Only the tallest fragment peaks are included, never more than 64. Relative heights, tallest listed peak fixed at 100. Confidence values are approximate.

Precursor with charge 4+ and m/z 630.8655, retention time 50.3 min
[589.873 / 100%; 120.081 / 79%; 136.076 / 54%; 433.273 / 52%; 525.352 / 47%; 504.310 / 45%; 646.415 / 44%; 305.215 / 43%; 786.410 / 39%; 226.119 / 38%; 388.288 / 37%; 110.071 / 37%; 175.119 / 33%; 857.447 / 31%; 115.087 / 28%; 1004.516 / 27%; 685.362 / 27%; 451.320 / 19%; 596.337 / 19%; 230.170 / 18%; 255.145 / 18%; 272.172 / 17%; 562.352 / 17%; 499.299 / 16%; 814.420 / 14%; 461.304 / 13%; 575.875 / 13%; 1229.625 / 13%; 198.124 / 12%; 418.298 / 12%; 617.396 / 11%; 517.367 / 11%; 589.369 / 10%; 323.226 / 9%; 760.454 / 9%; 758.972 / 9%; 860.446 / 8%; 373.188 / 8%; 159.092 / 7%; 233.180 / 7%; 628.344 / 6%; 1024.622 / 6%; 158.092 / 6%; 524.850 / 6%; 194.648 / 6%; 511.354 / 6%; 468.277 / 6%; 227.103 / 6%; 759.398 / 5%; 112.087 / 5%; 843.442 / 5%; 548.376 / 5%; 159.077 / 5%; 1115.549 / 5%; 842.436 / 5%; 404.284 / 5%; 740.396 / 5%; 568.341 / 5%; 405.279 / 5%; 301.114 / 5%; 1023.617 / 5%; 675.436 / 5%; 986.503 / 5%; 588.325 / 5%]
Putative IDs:
- (tmtpro)-QAIK(tmtpro)ELPQFATGENLPR	0.99
Mods: a TMTpro tag on the N-terminus and a TMTpro tag on K4
Source protein: Apoptosis inhibitor 5 (API5, Q9BZZ5)
Residues: 81-97
Order not shown by the fragments: P7-Q8, N14-L15
Peak identities:
175.12	y1
272.17	y2
499.30	y4
628.34	y5
685.36	y6
786.41	y7
857.45	y8
1004.52	y9
1229.63	y11
433.27	b1
504.31	b2
617.40	b3
525.35	b4++
589.87	b5++
646.42	b6++
758.97	b8++
158.09	y1-NH3
255.15	y2-NH3
986.50	y9-H2O
1115.55	y10-NH3
405.28	a1
159.08	int TG
198.12	int PQ-CO
226.12	int PQ
301.11	int GEN
373.19	int PQF
562.35	int K(tmtpro)E
675.44	int IK(tmtpro)E
112.09	imm R-NH3
120.08	imm F
305.22	cleaved tag

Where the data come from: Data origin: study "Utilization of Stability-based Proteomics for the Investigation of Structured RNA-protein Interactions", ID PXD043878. Derived from Homo sapiens. Sample details: strain: LNCaP; material: nuclear lysate. Proteins were cut into peptides with trypsin. How were the spectra acquired? On Orbitrap Exploris 480, using HCD.